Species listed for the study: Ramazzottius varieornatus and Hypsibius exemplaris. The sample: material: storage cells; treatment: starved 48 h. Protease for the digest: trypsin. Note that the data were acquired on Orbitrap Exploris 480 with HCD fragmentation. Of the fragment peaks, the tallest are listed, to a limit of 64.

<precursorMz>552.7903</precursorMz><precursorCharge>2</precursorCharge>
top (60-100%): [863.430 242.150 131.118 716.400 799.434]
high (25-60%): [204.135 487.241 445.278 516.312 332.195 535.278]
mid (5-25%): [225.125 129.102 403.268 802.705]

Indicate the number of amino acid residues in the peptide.
10 residues in total.

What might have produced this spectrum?
LQM(+15.99)AEALQGK
Probability correct: 99%

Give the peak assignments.
mz,ion
863.43,y8
242.15,b2
716.40,y7
799.43,y8-CH4SO
204.14,y2
487.24,y9-H2O^2
445.28,y4
516.31,y5
332.20,y3
225.13,b2-NH3
129.10,y1-H2O

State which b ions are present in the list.
b2.

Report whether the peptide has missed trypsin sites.
Missed sites: 0.

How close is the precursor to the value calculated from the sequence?
theoretical_mz=552.7895; error=+1.4 ppm.

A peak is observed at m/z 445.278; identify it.
The ion y4 gives the peak at m/z 445.278; it corresponds to the last 4 residues (LQGK), charge 1+.